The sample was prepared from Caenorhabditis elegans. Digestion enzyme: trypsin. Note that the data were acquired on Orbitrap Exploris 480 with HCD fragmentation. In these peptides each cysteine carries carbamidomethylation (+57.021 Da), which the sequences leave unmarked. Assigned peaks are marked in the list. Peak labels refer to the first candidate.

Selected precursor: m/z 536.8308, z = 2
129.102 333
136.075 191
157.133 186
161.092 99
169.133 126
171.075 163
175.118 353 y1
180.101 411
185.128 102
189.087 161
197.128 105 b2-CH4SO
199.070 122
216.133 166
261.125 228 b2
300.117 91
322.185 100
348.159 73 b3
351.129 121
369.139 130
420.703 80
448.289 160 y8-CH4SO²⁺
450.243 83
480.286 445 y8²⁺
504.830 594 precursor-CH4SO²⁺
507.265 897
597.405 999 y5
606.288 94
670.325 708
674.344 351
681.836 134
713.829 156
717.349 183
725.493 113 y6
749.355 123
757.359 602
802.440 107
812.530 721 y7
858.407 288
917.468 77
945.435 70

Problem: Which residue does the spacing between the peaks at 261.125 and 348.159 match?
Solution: The residue mass of serine (S) is 87.032, which matches the gap of 87.034.

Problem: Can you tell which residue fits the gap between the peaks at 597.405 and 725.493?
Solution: The gap is 128.088, which matches lysine (K), residue mass 128.095.

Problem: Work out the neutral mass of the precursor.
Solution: (m/z − 1.00728) × 2 = 1071.647 Da.

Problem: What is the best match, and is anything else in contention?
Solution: IM[Oxidation]SKPIIVR
ID confidence: 99%

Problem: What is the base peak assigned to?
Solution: What appears at m/z 597.405 is y5, namely the last 5 residues (PIIVR), charge 1+.